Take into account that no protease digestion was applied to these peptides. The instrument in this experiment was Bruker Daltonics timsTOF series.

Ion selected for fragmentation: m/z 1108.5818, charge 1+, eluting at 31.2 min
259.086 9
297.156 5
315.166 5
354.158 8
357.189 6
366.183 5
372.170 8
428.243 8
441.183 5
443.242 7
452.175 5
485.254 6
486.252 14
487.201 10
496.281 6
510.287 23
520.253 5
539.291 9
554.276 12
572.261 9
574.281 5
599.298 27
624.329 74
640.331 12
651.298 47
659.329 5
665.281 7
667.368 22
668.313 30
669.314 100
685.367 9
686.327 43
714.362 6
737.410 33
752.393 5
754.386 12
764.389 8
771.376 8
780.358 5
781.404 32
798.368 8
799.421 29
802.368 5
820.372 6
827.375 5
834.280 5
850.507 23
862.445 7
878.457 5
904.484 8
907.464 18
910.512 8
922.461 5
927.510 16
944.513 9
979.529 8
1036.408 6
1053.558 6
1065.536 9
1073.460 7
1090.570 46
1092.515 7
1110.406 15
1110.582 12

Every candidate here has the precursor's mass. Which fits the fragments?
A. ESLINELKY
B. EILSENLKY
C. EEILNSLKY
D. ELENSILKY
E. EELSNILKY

The answer is C, EEILNSLKY. Matching the b and y ions to the spectrum gives 5 for A, 5 for B, 12 for C, 6 for D and 8 for E.

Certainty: 95%
What each peak is:
  669.314 b6-NH3
  624.329 y5
  1090.570 p-H2O
  686.327 b6
  737.410 y6
  781.404 b7-H2O
  668.313 b6-H2O
  799.421 b7
  599.298 b5
  850.507 y7
  510.287 y4
  927.510 b8
  259.086 b2
  428.243 ILNS internal
  372.170 b3
  979.529 y8
  485.254 b4
  297.156 LNS-H2O internal
  315.166 LNS internal